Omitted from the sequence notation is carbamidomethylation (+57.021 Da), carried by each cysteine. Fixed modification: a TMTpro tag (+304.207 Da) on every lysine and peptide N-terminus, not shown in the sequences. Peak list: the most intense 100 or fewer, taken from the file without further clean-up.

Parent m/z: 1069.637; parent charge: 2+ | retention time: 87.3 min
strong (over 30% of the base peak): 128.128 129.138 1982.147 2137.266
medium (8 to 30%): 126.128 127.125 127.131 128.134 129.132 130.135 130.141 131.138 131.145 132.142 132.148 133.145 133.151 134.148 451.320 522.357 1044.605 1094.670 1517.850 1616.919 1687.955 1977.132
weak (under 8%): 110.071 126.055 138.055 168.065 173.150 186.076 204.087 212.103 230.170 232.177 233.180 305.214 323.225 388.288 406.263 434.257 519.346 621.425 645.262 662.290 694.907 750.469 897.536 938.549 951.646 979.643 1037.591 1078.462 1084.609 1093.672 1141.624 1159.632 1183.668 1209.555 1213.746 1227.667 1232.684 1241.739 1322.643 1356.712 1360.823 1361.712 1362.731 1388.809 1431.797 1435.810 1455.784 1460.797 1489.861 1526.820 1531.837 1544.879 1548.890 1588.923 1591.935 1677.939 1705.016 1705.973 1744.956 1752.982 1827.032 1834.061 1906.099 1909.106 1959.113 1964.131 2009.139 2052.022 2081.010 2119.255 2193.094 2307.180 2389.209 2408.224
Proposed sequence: EIKDFFEVAK [very strong]
Modifications: only the fixed ones
Chemical formula: C82[13C]21H163N15[15N]6O26
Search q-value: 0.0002
Neutral mass: 2137.259 Da
Order taken from the database: none
Fragment matches: 126.13 = tag reporter; 127.13 = tag reporter; 127.13 = tag reporter; 128.13 = tag reporter; 128.13 = tag reporter; 129.13 = tag reporter; 129.14 = tag reporter; 130.14 = tag reporter; 130.14 = tag reporter; 131.14 = tag reporter; 131.15 = tag reporter; 132.14 = tag reporter; 132.15 = tag reporter; 133.15 = tag reporter; 133.15 = tag reporter; 134.15 = tag reporter; 305.21 = whole tag; 406.26 = a(1); 434.26 = b(1); 451.32 = y(1); 519.35 = a(2); 522.36 = y(2); 621.43 = y(3); 694.91 = b(6)(2+); 750.47 = y(4); 897.54 = y(5); 951.65 = a(3); 979.64 = b(3); 1044.61 = y(6); 1094.67 = b(4); 1141.62 = y(7)-H2O; 1159.63 = y(7); 1213.75 = a(5); 1241.74 = b(5); 1388.81 = b(6); 1489.86 = a(7); 1517.85 = b(7); 1588.92 = a(8); 1591.94 = y(8); 1616.92 = b(8); 1687.96 = b(9); 1705.02 = y(9)

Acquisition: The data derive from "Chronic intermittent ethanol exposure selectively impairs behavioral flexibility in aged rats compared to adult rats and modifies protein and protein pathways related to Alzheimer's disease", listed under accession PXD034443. Sample origin: Rattus norvegicus. Experimental condition: material: hippocampus; time: young adult (8 weeks old at start); tmt mix: ethanol gavage and water gavage rats; fraction: 9. The digesting enzyme was trypsin. MS used: Q Exactive HF.